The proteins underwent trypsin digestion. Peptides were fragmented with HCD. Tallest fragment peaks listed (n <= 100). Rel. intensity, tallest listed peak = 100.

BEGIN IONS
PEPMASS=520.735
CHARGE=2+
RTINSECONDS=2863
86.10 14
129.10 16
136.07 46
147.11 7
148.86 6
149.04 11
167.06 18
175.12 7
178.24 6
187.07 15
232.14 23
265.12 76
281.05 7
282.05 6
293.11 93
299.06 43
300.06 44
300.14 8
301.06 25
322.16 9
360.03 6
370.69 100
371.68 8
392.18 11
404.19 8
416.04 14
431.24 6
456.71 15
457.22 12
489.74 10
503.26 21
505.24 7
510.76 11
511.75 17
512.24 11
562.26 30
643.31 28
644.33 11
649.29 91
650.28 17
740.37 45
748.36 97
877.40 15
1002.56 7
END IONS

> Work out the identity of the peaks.
748.36 = y8, 293.11 = b2, 649.29 = y7, 265.12 = a2, 136.07 = Y immonium, 562.26 = y6, 232.14 = y2, 877.40 = y9, 392.18 = b3, 404.19 = y4, 175.12 = y1, 505.24 = y5

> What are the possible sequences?
YEVSGTGDGR
Conf.: 99%

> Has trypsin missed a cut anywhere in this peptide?
It has none.

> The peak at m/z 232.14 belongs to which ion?
It is y2 at m/z 232.14: the last 2 residues (GR), charge 1+.

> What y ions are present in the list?
y1, y2, y4, y5, y6, y7, y8 and y9.

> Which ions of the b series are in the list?
b2 and b3.